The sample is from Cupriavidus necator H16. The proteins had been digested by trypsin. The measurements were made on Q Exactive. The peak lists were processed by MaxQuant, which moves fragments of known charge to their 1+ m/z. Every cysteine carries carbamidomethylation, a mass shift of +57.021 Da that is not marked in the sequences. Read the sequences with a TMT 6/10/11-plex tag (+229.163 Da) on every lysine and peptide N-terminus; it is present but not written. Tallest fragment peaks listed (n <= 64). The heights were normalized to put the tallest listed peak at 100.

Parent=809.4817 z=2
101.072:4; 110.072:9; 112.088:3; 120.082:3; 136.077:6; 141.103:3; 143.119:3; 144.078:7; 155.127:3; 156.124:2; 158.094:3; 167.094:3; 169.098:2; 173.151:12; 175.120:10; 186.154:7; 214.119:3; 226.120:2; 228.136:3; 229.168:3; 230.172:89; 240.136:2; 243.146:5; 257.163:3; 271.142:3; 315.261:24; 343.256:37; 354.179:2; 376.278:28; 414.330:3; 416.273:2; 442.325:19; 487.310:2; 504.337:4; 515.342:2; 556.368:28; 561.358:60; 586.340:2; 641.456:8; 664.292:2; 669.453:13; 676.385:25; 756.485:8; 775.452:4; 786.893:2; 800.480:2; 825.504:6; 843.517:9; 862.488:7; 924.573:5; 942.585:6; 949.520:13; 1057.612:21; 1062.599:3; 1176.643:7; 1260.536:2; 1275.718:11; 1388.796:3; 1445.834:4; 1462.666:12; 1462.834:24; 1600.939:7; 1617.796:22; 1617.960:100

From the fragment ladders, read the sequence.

Taking the precursor at m/z 809.4817 with its charge of 2+, we get a neutral mass of 1616.949 Da.

Series: y; read from: C-terminus; start: water plus a proton (19.018):
y1 376.278: +357.260 = K(+229.16)
y2 504.337: +128.059 = Q
y3 561.358: +57.021 = G
y4 676.385: +115.027 = tentatively D
y5 775.452: +99.067 = V
y6 862.488: +87.036 = S
y7 949.520: +87.032 = S
y8 1062.599: +113.079 = L/I
y9 1176.643: +114.044 = N
y10 1275.718: +99.075 = V
From the last y ion to the intact peptide (MH+): 342.24 = L/I with the terminal +229.16

b series, N-terminal residue first, counted from a proton (1.007):
b1 343.256: +342.249 = L/I with the terminal +229.16
b2 442.325: +99.069 = V
b3 556.368: +114.043 = N
b4 669.453: +113.085 = L/I
b5 756.485: +87.032 = S
b6 843.517: +87.032 = S
b7 942.585: +99.068 = V
b8 1057.612: +115.027 = tentatively D
Subtracting water and the last b ion from MH+: 542.33 = a gap that this step does not resolve

Partial sequence: LVNLSSV<gap 115.027>GQK. Each L may be isoleucine.

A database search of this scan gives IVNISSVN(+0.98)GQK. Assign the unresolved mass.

115.027 = N(+0.98) (calculated 115.027)
Peptide mass: 1616.950 Da (calculated).

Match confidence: 99%
Assigned peaks:
- immonium Q, 101.07
- int VN, 214.12
- int NI, 228.14
- intact tag, 230.17
- a(1), 315.26
- b(1), 343.26
- y(1), 376.28
- a(2), 414.33
- b(2), 442.33
- y(2)-NH3, 487.31
- y(2), 504.34
- b(3), 556.37
- y(3), 561.36
- a(4), 641.46
- b(4), 669.45
- y(4), 676.39
- b(5), 756.49
- y(5), 775.45
- parent-H2O^2, 800.48
- b(6)-H2O, 825.50
- b(6), 843.52
- y(6), 862.49
- b(7)-H2O, 924.57
- b(7), 942.59
- y(7), 949.52
- b(8), 1057.61
- y(8), 1062.60
- y(9), 1176.64
- y(10), 1275.72
- parent, 1617.96